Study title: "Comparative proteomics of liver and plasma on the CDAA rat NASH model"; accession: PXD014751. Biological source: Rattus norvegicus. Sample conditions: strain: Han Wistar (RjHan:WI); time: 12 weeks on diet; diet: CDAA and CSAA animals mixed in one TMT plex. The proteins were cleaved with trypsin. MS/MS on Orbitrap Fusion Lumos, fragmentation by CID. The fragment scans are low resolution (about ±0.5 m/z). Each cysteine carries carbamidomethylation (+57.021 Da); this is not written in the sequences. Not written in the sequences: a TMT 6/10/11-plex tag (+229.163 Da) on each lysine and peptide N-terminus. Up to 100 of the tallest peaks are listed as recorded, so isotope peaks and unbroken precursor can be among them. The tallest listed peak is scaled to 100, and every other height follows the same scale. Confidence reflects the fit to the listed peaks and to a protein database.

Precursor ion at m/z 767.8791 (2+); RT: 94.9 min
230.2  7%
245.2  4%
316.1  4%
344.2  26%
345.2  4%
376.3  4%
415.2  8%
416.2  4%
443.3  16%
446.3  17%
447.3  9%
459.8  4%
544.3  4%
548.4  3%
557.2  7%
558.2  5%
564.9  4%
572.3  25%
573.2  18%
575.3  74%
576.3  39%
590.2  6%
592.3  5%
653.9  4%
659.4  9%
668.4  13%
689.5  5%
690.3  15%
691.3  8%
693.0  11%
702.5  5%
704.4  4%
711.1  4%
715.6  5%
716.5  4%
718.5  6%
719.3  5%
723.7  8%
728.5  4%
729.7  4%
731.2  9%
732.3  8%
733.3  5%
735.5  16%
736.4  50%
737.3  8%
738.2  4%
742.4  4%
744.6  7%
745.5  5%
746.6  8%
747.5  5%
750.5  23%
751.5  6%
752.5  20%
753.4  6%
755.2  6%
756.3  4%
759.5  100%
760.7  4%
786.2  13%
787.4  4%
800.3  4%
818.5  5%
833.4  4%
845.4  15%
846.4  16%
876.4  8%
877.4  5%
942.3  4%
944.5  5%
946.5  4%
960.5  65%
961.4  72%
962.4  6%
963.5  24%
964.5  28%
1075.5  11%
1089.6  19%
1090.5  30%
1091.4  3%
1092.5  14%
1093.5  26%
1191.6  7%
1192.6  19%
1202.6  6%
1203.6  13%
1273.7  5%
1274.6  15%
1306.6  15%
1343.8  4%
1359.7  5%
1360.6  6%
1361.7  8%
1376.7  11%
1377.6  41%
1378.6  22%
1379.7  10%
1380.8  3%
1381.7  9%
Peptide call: NVESGEDELASR
Match confidence: very strong
Formula: C59[13C]4H104N17[15N]O26
Precursor mass error: -2.4 ppm
Protein match: Serine/threonine-protein phosphatase PGAM5, mitochondrial (Pgam5, G3V9N1)
Position in protein: 87-98
Species: Rattus norvegicus
Neutral mass: 1533.744 Da
Order not fixed by the main ion series: G5-E6
Annotation: 446.3: y4; 575.3: y5; 690.3: y6; 876.4: y8; 963.5: y9; 1092.5: y10; 1191.6: y11; 344.2: b1; 443.3: b2; 572.3: b3; 659.4: b4; 845.4: b6; 960.5: b7; 1089.6: b8; 1202.6: b9; 1273.7: b10; 1360.6: b11; 245.2: y2-NH3; 557.2: y5-H2O; 946.5: y9-NH3; 1075.5: y10-NH3; 415.2: a2; 544.3: a3; 691.3: y6 M+1; 877.4: y8 M+1